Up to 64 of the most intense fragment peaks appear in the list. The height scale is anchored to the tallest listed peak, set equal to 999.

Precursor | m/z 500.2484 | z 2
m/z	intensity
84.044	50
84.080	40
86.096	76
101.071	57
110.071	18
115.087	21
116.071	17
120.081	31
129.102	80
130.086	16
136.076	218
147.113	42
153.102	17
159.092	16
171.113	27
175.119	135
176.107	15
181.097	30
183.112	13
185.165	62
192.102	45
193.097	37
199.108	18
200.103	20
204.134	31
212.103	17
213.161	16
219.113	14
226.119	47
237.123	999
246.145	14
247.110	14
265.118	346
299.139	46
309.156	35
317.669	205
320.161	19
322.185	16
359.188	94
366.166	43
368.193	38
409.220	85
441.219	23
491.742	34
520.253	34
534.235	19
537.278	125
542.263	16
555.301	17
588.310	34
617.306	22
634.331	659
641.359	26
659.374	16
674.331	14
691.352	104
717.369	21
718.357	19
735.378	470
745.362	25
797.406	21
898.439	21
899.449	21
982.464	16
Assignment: TYTPQSFR
Reliability: high
Chemical formula: C45H66N12O14
Backbone bonds with an ion: 7 of 7
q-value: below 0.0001
Precursor neutral mass: 998.482 Da
Fragment annotation:
84.044	50	imm. Q-NH3
84.080	40	?
86.096	76	?
101.071	57	imm. Q
110.071	18	?
115.087	21	?
116.071	17	?
120.081	31	imm. F
129.102	80	?
130.086	16	?
136.076	218	imm. Y
147.113	42	?
153.102	17	?
159.092	16	?
171.113	27	internal-TP-CO
175.119	135	y1
176.107	15	?
181.097	30	internal-TP-H2O
183.112	13	?
185.165	62	?
192.102	45	?
193.097	37	?
199.108	18	internal-TP
200.103	20	?
204.134	31	?
212.103	17	?
213.161	16	?
219.113	14	?
226.119	47	internal-PQ
237.123	999	a2
246.145	14	?
247.110	14	b2-H2O
265.118	346	b2
299.139	46	?
309.156	35	y5-NH3++
317.669	205	y5++
320.161	19	?
322.185	16	y2
359.188	94	y6-H2O++
366.166	43	b3
368.193	38	y6++
409.220	85	y3
441.219	23	?
491.742	34	?
520.253	34	y4-NH3
534.235	19	?
537.278	125	y4
542.263	16	?
555.301	17	?
588.310	34	?
617.306	22	y5-NH3
634.331	659	y5
641.359	26	?
659.374	16	?
674.331	14	?
691.352	104	?
717.369	21	y6-H2O
718.357	19	y6-NH3
735.378	470	y6
745.362	25	?
797.406	21	?
898.439	21	y7
899.449	21	y7 iso1
982.464	16	?

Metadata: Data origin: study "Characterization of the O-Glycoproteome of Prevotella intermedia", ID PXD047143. Species sampled: Prevotella intermedia ATCC 25611 = DSM 20706. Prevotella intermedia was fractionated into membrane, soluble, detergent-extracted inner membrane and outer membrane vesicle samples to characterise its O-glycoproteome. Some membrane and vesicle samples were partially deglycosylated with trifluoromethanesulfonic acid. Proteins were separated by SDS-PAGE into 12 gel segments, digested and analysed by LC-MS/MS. The sample: strain: ATCC 25611. Proteins were cut into peptides with trypsin. Measured on Orbitrap Fusion Lumos.